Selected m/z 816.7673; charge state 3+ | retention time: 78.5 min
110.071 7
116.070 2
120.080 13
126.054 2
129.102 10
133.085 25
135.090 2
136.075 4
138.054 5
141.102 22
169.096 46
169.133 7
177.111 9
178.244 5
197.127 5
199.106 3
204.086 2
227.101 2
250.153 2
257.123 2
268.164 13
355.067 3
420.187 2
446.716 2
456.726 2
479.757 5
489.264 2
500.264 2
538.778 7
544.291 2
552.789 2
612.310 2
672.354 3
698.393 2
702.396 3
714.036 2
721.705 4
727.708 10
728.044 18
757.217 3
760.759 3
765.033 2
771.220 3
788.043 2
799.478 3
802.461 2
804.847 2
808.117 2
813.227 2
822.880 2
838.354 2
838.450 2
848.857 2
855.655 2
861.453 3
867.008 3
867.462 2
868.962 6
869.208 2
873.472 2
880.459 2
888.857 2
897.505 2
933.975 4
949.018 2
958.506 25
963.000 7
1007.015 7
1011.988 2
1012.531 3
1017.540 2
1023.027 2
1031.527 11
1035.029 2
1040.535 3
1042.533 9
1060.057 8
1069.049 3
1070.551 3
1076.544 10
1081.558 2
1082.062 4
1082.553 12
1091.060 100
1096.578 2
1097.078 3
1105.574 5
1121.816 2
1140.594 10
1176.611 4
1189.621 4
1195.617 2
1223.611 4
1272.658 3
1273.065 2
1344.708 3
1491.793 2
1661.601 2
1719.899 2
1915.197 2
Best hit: APVPAFEGRSFLAFPTLRAYHT - 99%
Formula: C116H170N30O29
Mass error: +2.1 ppm
Backbone bonds with an ion: 11 of 21
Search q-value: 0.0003
Species: Homo sapiens
Precursor neutral mass: 2447.280 Da
Stretches of unproven order: A1-P2, F6-E7, G8-L12, T16-A19, H21-T22
Ions assigned: {"y2": 257.12, "y3": 420.19, "y7": 861.45, "y8": 958.51, "y8^2+": 479.76, "y9": 1105.57, "y10": 1176.61, "y15^2+": 868.96, "y17^2+": 1007.02, "y18^2+": 1042.53, "y19^2+": 1091.06, "y19^3+": 727.71, "y20^2+": 1140.59, "b2": 169.10, "b3": 268.16, "b12": 1272.66, "b13^2+": 672.35, "b20^2+": 1096.58, "y15-NH3": 1719.90, "y19-H2O^2+": 1082.06, "y19-NH3^2+": 1082.55, "b3-H2O": 250.15, "a2": 141.10, "int(PV-CO)": 169.13, "int(PV)": 197.13, "int(PT)": 199.11, "imm. H": 110.07, "imm. F": 120.08, "imm. Y": 136.08, "y19^3+ iso1": 728.04, "b20^2+ iso1": 1097.08}

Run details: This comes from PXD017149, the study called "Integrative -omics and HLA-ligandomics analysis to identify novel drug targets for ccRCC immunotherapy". Sampled organism(s): Homo sapiens. Experimental condition: material: tumor tissue; clinical group: clear cell renal cell carcinoma; extract: HLA class II peptides (Tü39 and L243 immunoprecipitation). The peptides went into the measurement without being digested by a protease. The spectra come from LTQ Orbitrap, and fragmentation was by HCD.